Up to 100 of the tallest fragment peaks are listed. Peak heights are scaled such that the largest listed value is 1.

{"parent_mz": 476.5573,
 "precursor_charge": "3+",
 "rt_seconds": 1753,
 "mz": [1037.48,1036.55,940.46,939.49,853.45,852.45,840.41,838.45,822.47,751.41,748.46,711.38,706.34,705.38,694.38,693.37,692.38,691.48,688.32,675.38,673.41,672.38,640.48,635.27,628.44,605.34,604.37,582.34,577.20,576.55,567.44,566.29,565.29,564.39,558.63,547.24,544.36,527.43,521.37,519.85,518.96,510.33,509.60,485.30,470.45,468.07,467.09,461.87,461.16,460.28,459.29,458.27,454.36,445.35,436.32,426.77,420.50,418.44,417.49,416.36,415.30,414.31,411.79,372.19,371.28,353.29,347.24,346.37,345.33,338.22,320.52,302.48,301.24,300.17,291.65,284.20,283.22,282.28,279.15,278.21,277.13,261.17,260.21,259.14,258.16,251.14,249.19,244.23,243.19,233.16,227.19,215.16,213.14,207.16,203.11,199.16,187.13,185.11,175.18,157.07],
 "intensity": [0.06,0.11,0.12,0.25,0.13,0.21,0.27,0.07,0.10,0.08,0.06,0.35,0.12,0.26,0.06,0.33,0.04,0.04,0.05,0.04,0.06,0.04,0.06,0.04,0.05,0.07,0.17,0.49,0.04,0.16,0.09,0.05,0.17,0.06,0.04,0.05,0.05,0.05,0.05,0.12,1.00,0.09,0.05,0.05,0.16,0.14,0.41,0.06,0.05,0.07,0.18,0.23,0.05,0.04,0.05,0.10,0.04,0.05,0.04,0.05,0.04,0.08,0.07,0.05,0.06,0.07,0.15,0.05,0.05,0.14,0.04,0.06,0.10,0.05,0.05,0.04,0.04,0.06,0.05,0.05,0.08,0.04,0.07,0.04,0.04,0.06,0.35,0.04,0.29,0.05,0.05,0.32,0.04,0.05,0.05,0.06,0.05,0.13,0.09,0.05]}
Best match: LYDPSFTHEYR, probability 99%
Formula: C66H90N16O20
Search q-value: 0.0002
Neutral mass: 1426.650 Da
Order taken from the database: L1-Y2
Ions assigned: 518.96 -> y8++ | 467.09 -> y3 | 249.19 -> a2 | 705.38 -> y5 | 939.49 -> y7 | 852.45 -> y6 | 604.37 -> y4 | 470.45 -> y7++ | 576.55 -> y9++ | 468.07 -> y3 isotope | 338.22 -> y2 | 853.45 -> y6 isotope | 940.46 -> y7 isotope | 706.34 -> y5 isotope | 1036.55 -> y8 | 426.77 -> y6++ | 567.44 -> y9-H2O++ | 175.18 -> y1 | 277.13 -> b2 | 605.34 -> y4 isotope | 1037.48 -> y8 isotope

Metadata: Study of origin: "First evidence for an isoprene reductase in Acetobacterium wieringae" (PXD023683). The proteins underwent trypsin digestion. Spectra were acquired by HCD fragmentation; the instrument was Orbitrap Fusion Lumos. The fragment scans are low resolution (about ±0.5 m/z).